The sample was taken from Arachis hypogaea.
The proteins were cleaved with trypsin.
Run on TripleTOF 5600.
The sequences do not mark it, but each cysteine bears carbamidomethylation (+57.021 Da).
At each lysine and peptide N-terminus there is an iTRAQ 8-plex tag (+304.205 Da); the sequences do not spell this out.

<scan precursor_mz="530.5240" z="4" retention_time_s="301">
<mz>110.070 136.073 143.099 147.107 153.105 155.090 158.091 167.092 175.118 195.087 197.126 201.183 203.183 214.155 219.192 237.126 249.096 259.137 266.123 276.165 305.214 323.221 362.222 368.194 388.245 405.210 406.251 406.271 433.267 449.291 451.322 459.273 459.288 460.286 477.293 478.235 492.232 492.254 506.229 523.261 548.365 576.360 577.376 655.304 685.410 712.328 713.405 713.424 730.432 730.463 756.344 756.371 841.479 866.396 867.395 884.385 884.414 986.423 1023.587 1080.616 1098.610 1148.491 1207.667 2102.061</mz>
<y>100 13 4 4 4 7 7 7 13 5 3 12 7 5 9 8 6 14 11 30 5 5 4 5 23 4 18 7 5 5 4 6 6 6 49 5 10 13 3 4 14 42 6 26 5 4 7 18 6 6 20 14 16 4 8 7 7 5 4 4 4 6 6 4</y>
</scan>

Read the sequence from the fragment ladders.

Since the precursor at m/z 530.5240 has charge 4+, its neutral mass is 2118.067 Da.

y series, read from the C-terminus, starting from water plus a proton (19.018):
y1 175.118: +156.100 = R
y2 276.165: +101.047 = T
y3 405.210: +129.045 = E
y4 492.232: +87.022 = S
y5 655.304: +163.072 = Y
y6 756.344: +101.040 = T
y7 884.414: +128.070 = Q
From the final y ion to the full peptide (MH+): 1234.66 = residues not identified by this step

b series, N-terminal end first, starting from the mass of a proton (1.007):
b1 406.251: +405.244 = T with the terminal +304.21
b2 477.293: +71.042 = A
b3 576.360: +99.067 = V
b4 713.424: +137.064 = H
b5 841.479: +128.055 = Q
b(n) 1098.610: +257.131 = a mass that would fit A + W, or R + T

Across the two ladders, b 1098.610 to the complement of y 884.414: 137.06 = H

Putting the steps together: TAVHQ<gap 257.131>HQTYSETR. This is not a full sequence.

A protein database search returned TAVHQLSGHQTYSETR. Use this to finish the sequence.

LSG accounts for the 257.131 gap (calc. 257.138).
Whole peptide: calculated 2118.076 Da, measured 2118.067.

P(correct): 99%
Identified fragments: imm H at 110.070, b2 at 477.293, b3 at 576.360, y2 at 276.165, y5 at 655.304, y6 at 756.344, b4 at 713.424, b1 at 406.251, b5 at 841.479, y2-NH3 at 259.137, a3 at 548.365, imm Y at 136.073, y1 at 175.118, internal HQ at 266.123, y4 at 492.232, y7-NH3 at 867.395, y1-NH3 at 158.091, y7 at 884.414, internal GH-CO at 167.092, y10-NH3 at 1148.491, b2-H2O at 459.288, internal GH at 195.087, a2 at 449.291, b8 at 1098.610, b8-H2O at 1080.616, y7-H2O at 866.396, y3 at 405.210, b7-H2O at 1023.587